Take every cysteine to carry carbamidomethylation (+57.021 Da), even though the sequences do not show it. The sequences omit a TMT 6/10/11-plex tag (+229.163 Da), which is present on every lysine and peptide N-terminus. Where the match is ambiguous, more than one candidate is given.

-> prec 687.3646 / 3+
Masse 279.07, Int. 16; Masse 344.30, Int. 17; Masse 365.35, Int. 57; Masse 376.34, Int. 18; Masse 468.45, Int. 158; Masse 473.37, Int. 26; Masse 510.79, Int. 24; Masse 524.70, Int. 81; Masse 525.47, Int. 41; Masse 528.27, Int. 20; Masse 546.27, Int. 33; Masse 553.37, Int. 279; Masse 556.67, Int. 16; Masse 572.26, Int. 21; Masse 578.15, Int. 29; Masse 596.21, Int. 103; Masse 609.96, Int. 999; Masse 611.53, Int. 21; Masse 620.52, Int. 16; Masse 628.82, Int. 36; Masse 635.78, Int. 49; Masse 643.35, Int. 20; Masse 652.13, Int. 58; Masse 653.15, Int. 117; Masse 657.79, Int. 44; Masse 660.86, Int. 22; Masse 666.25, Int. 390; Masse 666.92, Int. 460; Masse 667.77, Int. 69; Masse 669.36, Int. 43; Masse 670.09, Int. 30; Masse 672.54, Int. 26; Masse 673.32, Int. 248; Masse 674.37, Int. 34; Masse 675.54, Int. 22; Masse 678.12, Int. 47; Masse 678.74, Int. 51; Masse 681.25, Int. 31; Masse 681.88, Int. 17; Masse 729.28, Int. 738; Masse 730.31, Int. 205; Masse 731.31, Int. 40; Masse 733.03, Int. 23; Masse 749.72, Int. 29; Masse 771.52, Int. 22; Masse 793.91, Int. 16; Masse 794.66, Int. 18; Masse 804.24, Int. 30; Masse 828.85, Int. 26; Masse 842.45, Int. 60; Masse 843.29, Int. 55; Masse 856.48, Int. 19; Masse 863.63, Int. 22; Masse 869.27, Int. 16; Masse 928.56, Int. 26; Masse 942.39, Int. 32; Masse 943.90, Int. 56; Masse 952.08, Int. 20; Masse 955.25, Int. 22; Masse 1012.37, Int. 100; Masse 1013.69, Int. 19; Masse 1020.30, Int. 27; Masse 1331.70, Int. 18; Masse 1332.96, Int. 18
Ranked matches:
1) NPHIDEIGLIPCPEAR - 99%
Formula: C87[13C]4H147N24[15N]O27S; Explained intensity: 62%; Backbone bonds with an ion: 6 of 15; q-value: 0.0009; Order not fixed by the main ion series: N1-H3, I4-E6, P11-R16
Explained peaks:
y6 729.28
y6++ 365.35
y7 842.45
y9 1012.37
b3 578.15
b6++ 468.45
b7++ 524.70
b8++ 553.37
b9++ 609.96
b10 1331.70
b10++ 666.25
b4-H2O 673.32
y6 M+1 730.31

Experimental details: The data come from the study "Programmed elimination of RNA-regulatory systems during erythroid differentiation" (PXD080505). The study's record names Homo sapiens and Mus musculus. Recorded for this sample: material: sorted blood reticulocytes; method: TMT multiplexed, SPS-MS3 with FAIMS; fraction: BPRP fraction 12. The sample was digested using trypsin. For these spectra the fragmentation method was CID. Expect fragment mass errors of up to 0.5 m/z.